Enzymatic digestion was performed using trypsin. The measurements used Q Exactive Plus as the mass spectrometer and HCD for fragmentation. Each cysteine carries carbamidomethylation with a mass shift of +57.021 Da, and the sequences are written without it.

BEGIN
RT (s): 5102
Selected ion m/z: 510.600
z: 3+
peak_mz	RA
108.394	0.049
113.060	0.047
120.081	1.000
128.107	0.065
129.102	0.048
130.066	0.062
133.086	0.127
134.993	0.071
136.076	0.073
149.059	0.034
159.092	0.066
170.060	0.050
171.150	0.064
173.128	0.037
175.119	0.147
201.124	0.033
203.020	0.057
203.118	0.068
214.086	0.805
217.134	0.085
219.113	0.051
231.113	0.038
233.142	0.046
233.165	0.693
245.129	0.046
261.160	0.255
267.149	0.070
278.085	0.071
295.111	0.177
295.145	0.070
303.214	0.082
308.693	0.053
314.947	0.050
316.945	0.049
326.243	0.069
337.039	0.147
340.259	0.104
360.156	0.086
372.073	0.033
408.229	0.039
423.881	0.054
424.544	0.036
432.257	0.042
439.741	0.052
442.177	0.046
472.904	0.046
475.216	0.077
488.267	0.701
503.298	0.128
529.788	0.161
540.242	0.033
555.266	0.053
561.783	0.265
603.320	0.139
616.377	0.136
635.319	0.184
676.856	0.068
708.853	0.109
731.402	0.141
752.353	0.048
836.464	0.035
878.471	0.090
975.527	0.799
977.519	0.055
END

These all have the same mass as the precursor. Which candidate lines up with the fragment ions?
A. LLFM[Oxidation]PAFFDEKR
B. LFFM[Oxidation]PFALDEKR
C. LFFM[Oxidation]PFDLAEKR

The answer is C, LFFM[Oxidation]PFDLAEKR. How many b and y ions match? 4 for A, 14 for B and 17 for C.

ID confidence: almost certain
Ion assignments:
175.119 → y1
303.214 → y2
432.257 → y3
503.298 → y4
616.377 → y5
308.693 → y5^2
731.402 → y6
878.471 → y7
439.741 → y7^2
975.527 → y8
488.267 → y8^2
561.783 → y9^2
635.319 → y10^2
423.881 → y10^3
708.853 → y11^2
472.904 → y11^3
261.160 → b2
408.229 → b3
555.266 → b4
529.788 → y9-CH4SO^2
603.320 → y10-CH4SO^2
676.856 → y11-CH4SO^2
233.165 → a2
217.134 → PF-CO internal
245.129 → PF internal
267.149 → FF-CO internal
295.111 → FM[Oxidation] internal
295.145 → FF internal
360.156 → PFD internal
442.177 → FFM[Oxidation] internal
120.081 → immonium F